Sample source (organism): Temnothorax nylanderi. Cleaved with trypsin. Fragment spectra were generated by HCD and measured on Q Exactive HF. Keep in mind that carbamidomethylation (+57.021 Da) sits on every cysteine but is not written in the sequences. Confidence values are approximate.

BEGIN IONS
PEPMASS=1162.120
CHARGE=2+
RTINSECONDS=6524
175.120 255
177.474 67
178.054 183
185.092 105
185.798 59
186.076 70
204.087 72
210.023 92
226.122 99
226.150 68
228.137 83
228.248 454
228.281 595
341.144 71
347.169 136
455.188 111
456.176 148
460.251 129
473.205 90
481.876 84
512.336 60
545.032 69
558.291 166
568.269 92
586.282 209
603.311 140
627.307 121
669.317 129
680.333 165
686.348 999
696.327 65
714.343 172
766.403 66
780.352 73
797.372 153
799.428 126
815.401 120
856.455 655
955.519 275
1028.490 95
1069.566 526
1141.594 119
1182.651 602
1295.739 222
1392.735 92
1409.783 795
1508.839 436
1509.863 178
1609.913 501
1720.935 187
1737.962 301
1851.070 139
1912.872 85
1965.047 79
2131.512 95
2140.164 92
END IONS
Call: SPSSNLQTVNILNVGLPELGDR (confidence 99%)
Modified residues: none
Monoisotopic mass: 2322.2179 Da
Intensity explained: 75%
Cleavages seen: 17 of 21
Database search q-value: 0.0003
From protein: Uncharacterized protein LOC112459757 isoform X1 (LOC112459757, A0A6J1QGM3)
Residues the ladder does not order: S1-P2, P17-E18, G20-D21
Peak annotations:
- y1 +R, 175.12
- y3 +GD, 347.17
- y4 +L, 460.25
- y6 +PE, 686.35
- y7 +L, 799.43
- y8 +G, 856.46
- y9 +V, 955.52
- y10 +N, 1069.57
- y11 +L, 1182.65
- y12 +I, 1295.74
- y13 +N, 1409.78
- y14 +V, 1508.84
- y15 +T, 1609.91
- y16 +Q, 1737.96
- y17 +L, 1851.07
- y18 +N, 1965.05
- b2 +SP, 185.09
- b5 +SSN, 473.21
- b6 +L, 586.28
- b7 +Q, 714.34
- b8 +T, 815.40
- b10 +VN, 1028.49
- b11 +I, 1141.59
- y6-NH3, 669.32
- y13-NH3, 1392.74
- y16-NH3, 1720.94
- b4-H2O, 341.14
- b5-H2O, 455.19
- b5-NH3, 456.18
- b6-H2O, 568.27
- b7-H2O, 696.33
- b8-H2O, 797.37
- a6, 558.29
- internal NL, 228.14
- internal PSSNLQ, 627.31